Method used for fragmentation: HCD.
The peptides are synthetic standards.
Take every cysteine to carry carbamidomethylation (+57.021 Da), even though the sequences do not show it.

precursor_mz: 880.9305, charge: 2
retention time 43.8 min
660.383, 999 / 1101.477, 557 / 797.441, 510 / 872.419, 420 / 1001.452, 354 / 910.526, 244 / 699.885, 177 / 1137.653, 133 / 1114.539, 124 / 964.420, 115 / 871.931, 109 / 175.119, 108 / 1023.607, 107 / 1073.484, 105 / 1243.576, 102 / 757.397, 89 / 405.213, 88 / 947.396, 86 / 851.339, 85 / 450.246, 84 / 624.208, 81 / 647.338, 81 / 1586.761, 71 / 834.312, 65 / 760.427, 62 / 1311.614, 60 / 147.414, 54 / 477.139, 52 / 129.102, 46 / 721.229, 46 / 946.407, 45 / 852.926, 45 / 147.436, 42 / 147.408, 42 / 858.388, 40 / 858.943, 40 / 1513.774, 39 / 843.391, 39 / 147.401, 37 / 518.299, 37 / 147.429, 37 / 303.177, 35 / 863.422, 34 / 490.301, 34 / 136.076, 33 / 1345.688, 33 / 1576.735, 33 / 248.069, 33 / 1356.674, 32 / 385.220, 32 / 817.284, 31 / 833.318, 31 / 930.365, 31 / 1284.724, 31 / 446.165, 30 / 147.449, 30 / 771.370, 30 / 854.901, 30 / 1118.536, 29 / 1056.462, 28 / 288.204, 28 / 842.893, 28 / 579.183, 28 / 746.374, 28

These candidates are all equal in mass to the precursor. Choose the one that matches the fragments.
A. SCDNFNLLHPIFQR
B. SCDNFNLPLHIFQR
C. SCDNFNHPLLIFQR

A (SCDNFNLLHPIFQR). How many b and y ions match? 18 for A, 16 for B and 14 for C.

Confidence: almost certain
Ions assigned:
660.383,y5
1101.477,b9
797.441,y6
872.419,precursor-NH3^2+
910.526,y7
699.885,y11^2+
1137.653,y9
964.420,b8
871.931,precursor-H2O^2+
175.119,y1
1023.607,y8
1073.484,a9
757.397,y12^2+
947.396,b8-NH3
851.339,b7
450.246,y3
624.208,b5
834.312,b7-NH3
1311.614,b11
477.139,b4
721.229,b6-NH3
946.407,b8-H2O
303.177,y2
248.069,b2
833.318,b7-H2O
1284.724,y10